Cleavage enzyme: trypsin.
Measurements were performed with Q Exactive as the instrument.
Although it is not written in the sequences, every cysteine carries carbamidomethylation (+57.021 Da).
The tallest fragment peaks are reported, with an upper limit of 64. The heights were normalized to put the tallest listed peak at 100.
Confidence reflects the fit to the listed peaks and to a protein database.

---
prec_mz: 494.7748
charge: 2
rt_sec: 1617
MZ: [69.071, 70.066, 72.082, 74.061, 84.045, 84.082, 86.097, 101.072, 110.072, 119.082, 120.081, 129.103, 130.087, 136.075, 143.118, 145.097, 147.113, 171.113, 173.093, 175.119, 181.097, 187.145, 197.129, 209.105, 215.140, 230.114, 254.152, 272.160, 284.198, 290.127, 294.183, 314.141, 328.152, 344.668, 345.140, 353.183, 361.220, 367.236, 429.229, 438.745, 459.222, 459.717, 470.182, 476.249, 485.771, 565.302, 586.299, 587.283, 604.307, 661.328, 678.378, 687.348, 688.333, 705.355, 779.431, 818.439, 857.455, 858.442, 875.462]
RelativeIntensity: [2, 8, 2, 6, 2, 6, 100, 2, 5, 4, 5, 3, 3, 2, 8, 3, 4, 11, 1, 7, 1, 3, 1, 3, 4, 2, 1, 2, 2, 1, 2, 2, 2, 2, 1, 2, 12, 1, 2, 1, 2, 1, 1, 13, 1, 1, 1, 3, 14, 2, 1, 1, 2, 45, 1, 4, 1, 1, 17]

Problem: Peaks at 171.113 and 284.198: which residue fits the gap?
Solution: Difference 113.085, in line with leucine or isoleucine (L/I) (residue mass 113.084).

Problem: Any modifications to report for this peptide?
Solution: None to report.

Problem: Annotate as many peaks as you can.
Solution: 175.119 = y1 +R | 361.220 = y3 +SV | 476.249 = y4 +D | 604.307 = y5 +Q | 705.355 = y6 +T | 353.183 = y6++ | 818.439 = y7 +I | 875.462 = y8 +G | 171.113 = b2 +LG | 284.198 = b3 +I | 459.222 = y4-NH3 | 230.114 = y4-NH3++ | 586.299 = y5-H2O | 587.283 = y5-NH3 | 687.348 = y6-H2O | 688.333 = y6-NH3 | 344.668 = y6-NH3++ | 857.455 = y8-H2O | 858.442 = y8-NH3 | 429.229 = y8-H2O++ | 367.236 = b4-H2O | 143.118 = a2 | 485.771 = precursor-H2O++ | 187.145 = IT-CO internal | 197.129 = IT-H2O internal | 215.140 = IT internal | 254.152 = GIT-H2O internal | 272.160 = GIT internal | 345.140 = TQD internal | 72.082 = imm. V | 74.061 = imm. T | 84.045 = imm. Q-NH3 | 86.097 = imm. L/I | 101.072 = imm. Q

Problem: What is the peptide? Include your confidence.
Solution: LGITQDSVR
Est. probability: 99%
Also possible: none

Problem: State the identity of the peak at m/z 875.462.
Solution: That peak, m/z 875.462, is y8: the last 8 residues (GITQDSVR), charge 1+.